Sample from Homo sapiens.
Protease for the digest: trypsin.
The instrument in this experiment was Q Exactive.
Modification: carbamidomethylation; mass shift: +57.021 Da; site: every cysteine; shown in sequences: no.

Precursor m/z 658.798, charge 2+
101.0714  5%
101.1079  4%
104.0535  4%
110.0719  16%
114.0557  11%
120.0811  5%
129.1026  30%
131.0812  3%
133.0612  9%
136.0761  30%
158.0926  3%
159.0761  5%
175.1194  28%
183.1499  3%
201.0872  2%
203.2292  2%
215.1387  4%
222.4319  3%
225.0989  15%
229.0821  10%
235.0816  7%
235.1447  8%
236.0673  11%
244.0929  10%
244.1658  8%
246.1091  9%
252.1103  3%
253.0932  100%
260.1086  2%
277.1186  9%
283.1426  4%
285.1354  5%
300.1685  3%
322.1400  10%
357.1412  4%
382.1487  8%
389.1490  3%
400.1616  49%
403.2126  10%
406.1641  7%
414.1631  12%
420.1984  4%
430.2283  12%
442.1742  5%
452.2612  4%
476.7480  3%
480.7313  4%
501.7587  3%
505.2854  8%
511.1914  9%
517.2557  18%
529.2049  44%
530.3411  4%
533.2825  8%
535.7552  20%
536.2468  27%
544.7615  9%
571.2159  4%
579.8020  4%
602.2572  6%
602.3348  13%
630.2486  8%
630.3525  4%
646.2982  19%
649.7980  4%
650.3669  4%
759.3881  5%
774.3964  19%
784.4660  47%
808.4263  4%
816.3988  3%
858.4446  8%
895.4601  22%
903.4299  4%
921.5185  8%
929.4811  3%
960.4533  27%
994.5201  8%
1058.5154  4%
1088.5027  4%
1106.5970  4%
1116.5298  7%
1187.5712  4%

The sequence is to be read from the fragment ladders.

Precursor neutral mass is 1315.581 Da (m/z 658.798, charge state 2+).

Series: y; read from: C-terminus; start: water plus a proton (19.018):
y1 175.1194: +156.1016 = R
y3 403.2126: +228.0932 = a gap, perhaps D + L/I, or E + V, or M + P, or N + N
y4 517.2557: +114.0431 = N
y5 646.2982: +129.0425 = E
y6 774.3964: +128.0982 = K
y7 903.4299: +129.0335 = E
y8 960.4533: +57.0234 = G
Spacing between the final y ion and MH+: 356.14 = an open gap

Reading from the N-terminal end, the b series starts at a proton (1.007):
b1 114.0557: +113.0484 = A with the terminal +42.01
b2 229.0821: +115.0264 = D
b3 357.1412: +128.0591 = Q
b4 414.1631: +57.0219 = G

What the steps support is [+42.0106]-ADQGEKEN[228.0932]R; they leave the rest open.

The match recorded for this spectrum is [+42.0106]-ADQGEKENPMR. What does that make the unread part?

PM weighs 228.093, for the gap of 228.0932.
Peptide mass: 1315.583 Da (calculated).

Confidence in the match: firm, 99%
Matched peaks:
| m/z | ion |
|---|---|
| 175.1194 | y1 |
| 536.2468 | y9-NH3^2+ |
| 960.4533 | y8 |
| 535.7552 | y9-H2O^2+ |
| 646.2982 | y5 |
| 774.3964 | y6 |
| 517.2557 | y4 |
| 414.1631 | b4 |
| 114.0557 | b1 |
| 229.0821 | b2 |
| 403.2126 | y3 |
| 544.7615 | y9^2+ |
| 101.0714 | Q immonium |
| 357.1412 | b3 |
| 649.7980 | precursor-H2O^2+ |
| 104.0535 | M immonium |
| 903.4299 | y7 |
| 480.7313 | y8^2+ |
| 101.1079 | K immonium |
| 158.0926 | y1-NH3 |
| 201.0872 | a2 |